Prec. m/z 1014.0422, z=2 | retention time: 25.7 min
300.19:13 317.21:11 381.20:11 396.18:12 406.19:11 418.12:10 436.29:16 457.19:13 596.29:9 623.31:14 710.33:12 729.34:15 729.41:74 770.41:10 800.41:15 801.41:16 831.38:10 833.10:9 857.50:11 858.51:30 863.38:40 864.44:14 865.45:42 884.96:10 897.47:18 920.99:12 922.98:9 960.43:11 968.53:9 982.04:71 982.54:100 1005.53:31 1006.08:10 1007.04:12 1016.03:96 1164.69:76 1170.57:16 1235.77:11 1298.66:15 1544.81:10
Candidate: VSIQGC(cam)M(ox)APPIKPLLGDSK (confidence 99%)
Mass error: +5.3 ppm
Cleavages seen: 9 of 18
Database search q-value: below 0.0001
Residues the ladder does not order: V1-S2, G5-A8, P10-I11, P13-L15, G16-D17, S18-K19
Assigned peaks:
y4	406.19
y7	729.41
y8	857.50
y11	1164.69
y15 2+	800.41
y16 2+	864.44
y17 2+	920.99
b3	300.19
b8	863.38
b9	960.43
b11	1170.57
b12	1298.66
b17 2+	897.47
p-CH4SO 2+	982.04
p-NH3 2+	1005.53
int(PPIK)	436.29
p-CH4SO 2+ 13C	982.54

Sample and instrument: The biological source of the sample is Mus musculus. The study asks how macrophage metabolism and proteome are reprogrammed in two mouse models of beta-globin disorders: Berkeley sickle cell mice (Berk-ss) and beta-thalassemia mice (Hbbth3/+). Both are compared with background C57BL6/J mice. Spleen macrophages, liver macrophages and peripheral blood mononuclear cells were profiled by metabolomics and proteomics. Sample conditions: material: spleen macrophages; health: beta-thalassemia; genotype: Hbbth3/+ (heterozygous beta1/beta2 globin deletion). The proteins were cleaved with trypsin. The mass spectrometer was timsTOF Pro 2.